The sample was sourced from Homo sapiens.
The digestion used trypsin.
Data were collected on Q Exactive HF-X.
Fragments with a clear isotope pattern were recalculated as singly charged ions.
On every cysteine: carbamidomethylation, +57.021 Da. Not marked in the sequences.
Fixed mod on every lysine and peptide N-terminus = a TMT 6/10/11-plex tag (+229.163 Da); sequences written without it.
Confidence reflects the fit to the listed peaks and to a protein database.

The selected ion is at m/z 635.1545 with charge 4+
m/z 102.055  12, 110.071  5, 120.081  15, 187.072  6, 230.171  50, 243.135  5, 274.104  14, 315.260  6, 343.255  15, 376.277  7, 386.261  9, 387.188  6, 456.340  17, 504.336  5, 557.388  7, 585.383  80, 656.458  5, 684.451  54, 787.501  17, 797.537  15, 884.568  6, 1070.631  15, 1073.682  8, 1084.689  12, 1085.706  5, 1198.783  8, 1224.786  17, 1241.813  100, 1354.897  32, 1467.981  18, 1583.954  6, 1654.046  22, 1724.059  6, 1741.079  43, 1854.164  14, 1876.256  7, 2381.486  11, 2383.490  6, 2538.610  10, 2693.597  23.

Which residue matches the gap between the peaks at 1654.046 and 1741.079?
gap=87.033; residue=serine (S); residue mass=87.032

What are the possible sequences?
LLEVLSGEILPKPTKGR, very high, 99%

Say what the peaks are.
1241.813	y7+
585.383	b3+
684.451	b4+
230.171	whole tag
1741.079	y12+
1354.897	y8+
1654.046	y11+
1467.981	y9+
1224.786	y7-NH3+
456.340	b2+
787.501	y5+
343.255	b1+
797.537	b5+
1070.631	b8+
274.104	int(SGE)
1854.164	y13+
102.055	imm. E
557.388	a3+
387.188	int(LSGE)
315.260	a1+
884.568	b6+
1724.059	y12-NH3+
187.072	int(GE)
656.458	a4+
243.135	int(LE)